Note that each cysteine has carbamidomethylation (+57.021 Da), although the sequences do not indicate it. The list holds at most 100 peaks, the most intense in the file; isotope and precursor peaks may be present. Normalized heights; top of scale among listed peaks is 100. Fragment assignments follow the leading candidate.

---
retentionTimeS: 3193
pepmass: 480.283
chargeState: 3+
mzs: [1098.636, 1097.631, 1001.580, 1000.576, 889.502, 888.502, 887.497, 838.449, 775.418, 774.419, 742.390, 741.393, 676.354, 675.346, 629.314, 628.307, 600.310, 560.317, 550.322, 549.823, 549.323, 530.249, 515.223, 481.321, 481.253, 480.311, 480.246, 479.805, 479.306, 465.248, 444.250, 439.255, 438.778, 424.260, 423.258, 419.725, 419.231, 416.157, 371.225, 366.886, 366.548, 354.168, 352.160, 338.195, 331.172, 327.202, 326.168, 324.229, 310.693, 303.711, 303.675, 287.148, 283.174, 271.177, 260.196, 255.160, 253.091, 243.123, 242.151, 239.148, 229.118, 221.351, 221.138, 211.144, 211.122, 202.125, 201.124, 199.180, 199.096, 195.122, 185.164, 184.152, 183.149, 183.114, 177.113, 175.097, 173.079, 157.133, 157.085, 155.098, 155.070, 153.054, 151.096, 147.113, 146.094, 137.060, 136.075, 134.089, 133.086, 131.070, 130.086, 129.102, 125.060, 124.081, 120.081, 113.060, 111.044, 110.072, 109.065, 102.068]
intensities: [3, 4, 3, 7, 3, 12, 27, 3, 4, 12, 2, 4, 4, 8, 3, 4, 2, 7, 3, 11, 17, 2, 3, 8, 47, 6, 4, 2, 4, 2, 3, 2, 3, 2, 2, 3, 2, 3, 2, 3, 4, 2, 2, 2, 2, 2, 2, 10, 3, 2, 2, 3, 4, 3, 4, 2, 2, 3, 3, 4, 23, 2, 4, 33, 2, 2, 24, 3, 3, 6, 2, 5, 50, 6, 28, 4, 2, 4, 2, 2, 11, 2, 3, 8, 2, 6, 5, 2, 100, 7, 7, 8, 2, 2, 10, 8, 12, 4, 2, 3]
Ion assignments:
ion	m/z
y1 +K	147.113
y2 +L	260.196
y3 +Y	423.258
y4 +H	560.317
y5 +D	675.346
y6 +V	774.419
y7 +L	887.497
y7²⁺	444.250
y8 +I	1000.576
y9 +P	1097.631
y9²⁺	549.323
y9³⁺	366.548
b2 +LD	229.118
b4 +IP	439.255
y1-H2O	129.102
y1-NH3	130.086
a2	201.124
internal-IPI	324.229
internal-DIP	326.168
internal-VDH	352.160
internal-DHY	416.157
internal-LVDH	465.248
internal-VDHY	515.223
immonium H	110.072
immonium Y	136.075
a2+i	202.125
y9²⁺+i	549.823
y9²⁺+2i	550.322
y5+i	676.354
y6+i	775.418
y7+i	888.502
y7+2i	889.502
y8+i	1001.580
y9+i	1098.636
Candidate: LDIPILVDHYLK
P(correct): 99%
Elemental formula: C69H111N15O18; Share of listed intensity explained: 34%; Bond coverage: 10 of 11

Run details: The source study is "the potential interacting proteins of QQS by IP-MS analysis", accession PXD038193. The material is from Arabidopsis thaliana. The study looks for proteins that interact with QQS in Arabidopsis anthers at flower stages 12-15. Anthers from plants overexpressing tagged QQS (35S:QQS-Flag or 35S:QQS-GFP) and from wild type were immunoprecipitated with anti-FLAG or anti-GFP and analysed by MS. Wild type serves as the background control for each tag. The sample: material: anthers; time: flower stage 12-15; genotype: QQS overexpression (35S:QQS-Flag); extract: anti-FLAG immunoprecipitation. The digesting enzyme was trypsin. Instrument: LTQ; fragmentation: HCD.